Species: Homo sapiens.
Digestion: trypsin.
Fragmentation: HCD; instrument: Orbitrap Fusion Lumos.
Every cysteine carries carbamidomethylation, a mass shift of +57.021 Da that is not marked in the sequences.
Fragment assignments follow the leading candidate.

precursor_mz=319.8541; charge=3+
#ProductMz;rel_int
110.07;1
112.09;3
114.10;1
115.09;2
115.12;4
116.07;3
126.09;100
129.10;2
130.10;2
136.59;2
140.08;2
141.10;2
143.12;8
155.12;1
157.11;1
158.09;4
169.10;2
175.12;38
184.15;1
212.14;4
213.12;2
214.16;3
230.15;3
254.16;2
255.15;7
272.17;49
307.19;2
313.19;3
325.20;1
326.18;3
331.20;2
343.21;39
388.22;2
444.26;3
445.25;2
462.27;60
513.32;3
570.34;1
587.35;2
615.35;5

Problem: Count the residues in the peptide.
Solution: 9 residues.

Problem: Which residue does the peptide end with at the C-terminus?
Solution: Arginine (R).

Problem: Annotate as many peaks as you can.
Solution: Imm-R-NH3 112.09, y2++ 136.59, int AP-CO 141.10, y1-H2O 157.11, y1-NH3 158.09, int AP 169.10, y1 175.12, int KT-H2O 212.14, int KT 230.15, y2-H2O 254.16, y2-NH3 255.15, y2 272.17, y3-NH3 326.18, y3 343.21, int SAKT 388.22, y4 444.26, a6 587.35, b6 615.35

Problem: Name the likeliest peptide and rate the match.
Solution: NISAKTAPR, probability 0.98